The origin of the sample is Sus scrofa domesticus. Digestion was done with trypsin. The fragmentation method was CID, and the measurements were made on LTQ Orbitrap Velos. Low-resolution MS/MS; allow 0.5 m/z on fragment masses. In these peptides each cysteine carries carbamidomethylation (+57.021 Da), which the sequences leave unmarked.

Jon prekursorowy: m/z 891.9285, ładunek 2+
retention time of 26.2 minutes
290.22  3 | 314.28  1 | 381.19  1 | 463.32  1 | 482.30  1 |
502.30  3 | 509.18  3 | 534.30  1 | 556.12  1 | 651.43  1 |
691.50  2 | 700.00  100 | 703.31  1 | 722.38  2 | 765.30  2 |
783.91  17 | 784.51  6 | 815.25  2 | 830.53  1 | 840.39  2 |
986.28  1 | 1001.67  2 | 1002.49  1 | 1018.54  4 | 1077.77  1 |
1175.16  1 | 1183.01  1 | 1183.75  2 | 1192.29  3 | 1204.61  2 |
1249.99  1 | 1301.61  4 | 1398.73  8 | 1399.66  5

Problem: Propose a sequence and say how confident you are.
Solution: SEPAPPGEQPASTASAASK (confident)

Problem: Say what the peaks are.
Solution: y5 at 463.32; y6 at 534.30; y15++ at 700.00; y8 at 722.38; y17++ at 783.91; y11 at 1018.54; y14 at 1301.61; y15 at 1398.73; y15 isotope at 1399.66